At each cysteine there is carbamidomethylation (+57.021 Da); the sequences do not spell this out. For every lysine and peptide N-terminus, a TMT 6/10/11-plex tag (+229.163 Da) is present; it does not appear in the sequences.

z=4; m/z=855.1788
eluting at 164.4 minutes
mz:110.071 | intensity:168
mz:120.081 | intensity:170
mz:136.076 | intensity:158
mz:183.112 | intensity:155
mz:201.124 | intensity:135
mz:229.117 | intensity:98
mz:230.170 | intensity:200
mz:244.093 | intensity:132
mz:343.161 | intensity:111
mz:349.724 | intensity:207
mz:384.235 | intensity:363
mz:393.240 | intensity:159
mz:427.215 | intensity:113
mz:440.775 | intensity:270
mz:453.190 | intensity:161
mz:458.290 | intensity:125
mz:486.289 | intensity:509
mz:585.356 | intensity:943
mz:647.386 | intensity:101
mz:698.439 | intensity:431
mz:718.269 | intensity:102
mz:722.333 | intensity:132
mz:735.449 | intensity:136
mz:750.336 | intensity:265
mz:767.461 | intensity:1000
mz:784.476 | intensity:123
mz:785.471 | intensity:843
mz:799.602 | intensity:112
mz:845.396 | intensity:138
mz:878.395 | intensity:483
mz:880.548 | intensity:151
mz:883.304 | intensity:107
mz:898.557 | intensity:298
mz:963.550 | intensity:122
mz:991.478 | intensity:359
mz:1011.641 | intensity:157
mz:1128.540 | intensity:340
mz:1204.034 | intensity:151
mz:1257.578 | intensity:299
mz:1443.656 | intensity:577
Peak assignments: 750.336 [y7], 878.395 [y8], 991.478 [y9], 1128.540 [y10], 1257.578 [y11], 1443.656 [y12], 722.333 [y12++], 845.396 [y14++], 1204.034 [y20++], 486.289 [b4], 585.356 [b5], 698.439 [b6], 785.471 [b7], 898.557 [b8], 1011.641 [b9], 767.461 [b7-H2O], 880.548 [b8-H2O], 458.290 [a4], 183.112 [internal LS-H2O], 201.124 [internal LS], 229.117 [internal LD], 244.093 [internal EN], 343.161 [internal ENV], 453.190 [internal WEH], 110.071 [H immonium], 120.081 [F immonium], 230.170 [cleaved tag]
Best match: AGGAVLSILDEMENVFVWEHLQSSEGQSR (confidence 0.90)
Elemental formula: C146[13C]4H234N39[15N]O49S
Cleavages seen: 13 of 28
Protein match: Mannose receptor C type 2 (MRC2, A0ABI7YSA7)
Precursor neutral mass: 3416.686 Da
Order taken from the database: A1-A4, D10-V15, F16-V17, S23-R29

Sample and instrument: The sample analysed here came from Felis catus. Experimental condition: material: kidney medulla. Proteins were cut into peptides with trypsin. Data were collected on Orbitrap Fusion Lumos.